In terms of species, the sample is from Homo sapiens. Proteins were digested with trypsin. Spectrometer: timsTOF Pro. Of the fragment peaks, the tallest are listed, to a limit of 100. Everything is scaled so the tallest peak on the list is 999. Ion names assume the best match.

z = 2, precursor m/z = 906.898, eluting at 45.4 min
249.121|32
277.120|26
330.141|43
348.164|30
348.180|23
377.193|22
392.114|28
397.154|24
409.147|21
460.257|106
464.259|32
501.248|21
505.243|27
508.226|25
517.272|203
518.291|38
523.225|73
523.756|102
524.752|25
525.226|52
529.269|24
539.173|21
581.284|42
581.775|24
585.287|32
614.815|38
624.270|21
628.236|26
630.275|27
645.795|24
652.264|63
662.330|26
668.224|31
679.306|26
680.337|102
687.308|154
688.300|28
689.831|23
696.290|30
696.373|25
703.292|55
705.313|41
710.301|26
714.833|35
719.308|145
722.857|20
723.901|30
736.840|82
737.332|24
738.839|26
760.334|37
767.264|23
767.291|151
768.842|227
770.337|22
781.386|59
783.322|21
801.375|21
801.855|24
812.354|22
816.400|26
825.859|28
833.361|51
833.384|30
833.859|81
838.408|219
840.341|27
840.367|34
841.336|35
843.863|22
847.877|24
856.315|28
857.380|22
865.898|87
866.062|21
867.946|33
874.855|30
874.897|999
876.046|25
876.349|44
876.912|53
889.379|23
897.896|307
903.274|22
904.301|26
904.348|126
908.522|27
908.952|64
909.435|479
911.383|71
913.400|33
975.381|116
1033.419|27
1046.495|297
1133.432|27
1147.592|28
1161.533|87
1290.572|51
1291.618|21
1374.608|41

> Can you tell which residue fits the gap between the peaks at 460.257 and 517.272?
The match is glycine (G): gap 57.015, residue mass 57.021.

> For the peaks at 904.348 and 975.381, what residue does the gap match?
Delta = 71.033; match: alanine (A) (residue mass 71.037).

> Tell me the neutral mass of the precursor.
Neutral mass = 2 × (m/z − 1.00728) = 1811.781 Da.

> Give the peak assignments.
m/z 460.257: y_4
m/z 517.272: y_5 +G
m/z 680.337: y_6 +Y
m/z 781.386: y_7 +T
m/z 838.408: y_8 +G
m/z 909.435: y_9 +A
m/z 1046.495: y_10 +H
m/z 523.756: y_10++
m/z 1161.533: y_11 +D
m/z 1290.572: y_12 +E
m/z 645.795: y_12++
m/z 719.308: y_13++ +M(+15.99)
m/z 768.842: y_14++ +V
m/z 833.361: y_15++ +E
m/z 277.120: b_2 +FE
m/z 523.225: b_4 +VM(+15.99)
m/z 652.264: b_5 +E
m/z 767.291: b_6 +D
m/z 904.348: b_7 +H
m/z 975.381: b_8 +A
m/z 330.141: y_3-NH3
m/z 662.330: y_6-H2O
m/z 687.308: y_13-CH4SO++
m/z 710.301: y_13-H2O++
m/z 736.840: y_14-CH4SO++
m/z 760.334: y_14-NH3++
m/z 703.292: b_6-CH4SO
m/z 249.121: a_2
m/z 624.270: a_5
m/z 874.897: precursor-CH4SO++
m/z 897.896: precursor-H2O++
m/z 392.114: M(+15.99)ED internal
m/z 833.859: y_15++ isotope

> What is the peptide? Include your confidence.
FEVM(+15.99)EDHAGTYGLGDR
Chance of being right: 0.99

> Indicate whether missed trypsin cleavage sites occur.
Zero missed sites.

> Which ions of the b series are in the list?
b2, b4, b5, b6, b7 and b8.

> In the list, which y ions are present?
y4, y5, y6, y7, y8, y9, y10, y11, y12, y13, y14 and y15.

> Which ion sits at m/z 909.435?
That's y_9 at m/z 909.435, in other words the last 9 residues (AGTYGLGDR), charge 1+.